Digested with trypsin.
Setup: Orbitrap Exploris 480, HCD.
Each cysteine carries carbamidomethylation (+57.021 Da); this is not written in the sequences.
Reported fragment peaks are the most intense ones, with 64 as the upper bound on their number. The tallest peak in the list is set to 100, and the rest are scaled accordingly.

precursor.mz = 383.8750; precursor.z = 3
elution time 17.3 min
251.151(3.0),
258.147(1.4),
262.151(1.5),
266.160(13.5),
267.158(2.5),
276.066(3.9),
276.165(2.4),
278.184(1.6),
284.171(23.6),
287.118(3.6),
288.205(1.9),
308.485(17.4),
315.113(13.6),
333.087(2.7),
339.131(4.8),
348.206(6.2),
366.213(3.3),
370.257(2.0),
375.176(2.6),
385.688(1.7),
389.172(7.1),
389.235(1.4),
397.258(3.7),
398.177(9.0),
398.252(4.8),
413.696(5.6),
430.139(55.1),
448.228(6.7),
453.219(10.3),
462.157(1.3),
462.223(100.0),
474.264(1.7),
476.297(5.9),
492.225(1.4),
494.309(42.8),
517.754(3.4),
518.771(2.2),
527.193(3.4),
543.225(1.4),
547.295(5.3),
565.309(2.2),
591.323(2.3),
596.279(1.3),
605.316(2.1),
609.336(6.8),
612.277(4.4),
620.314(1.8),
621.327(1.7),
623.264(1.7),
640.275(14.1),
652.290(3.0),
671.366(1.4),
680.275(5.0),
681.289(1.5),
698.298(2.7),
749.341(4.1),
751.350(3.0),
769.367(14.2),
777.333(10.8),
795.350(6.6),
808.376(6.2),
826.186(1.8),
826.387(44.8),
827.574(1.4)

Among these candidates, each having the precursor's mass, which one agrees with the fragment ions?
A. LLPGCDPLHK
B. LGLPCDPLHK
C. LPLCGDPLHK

A

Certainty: 99%
Fragment annotation: 251.151 [LH internal]; 266.160 [y2-H2O]; 276.066 [CD internal]; 284.171 [y2]; 308.485 [y8+++]; 315.113 [PGC internal]; 333.087 [GCD internal]; 348.206 [PLH internal]; 397.258 [y3]; 413.696 [y7++]; 430.139 [PGCD internal]; 453.219 [y8-H2O++]; 462.223 [y8++]; 476.297 [y4-H2O]; 494.309 [y4]; 518.771 [y9++]; 527.193 [PGCDP internal]; 591.323 [y5-H2O]; 609.336 [y5]; 640.275 [PGCDPL internal]; 751.350 [y6-H2O]; 769.367 [y6]; 808.376 [y7-H2O]; 826.387 [y7]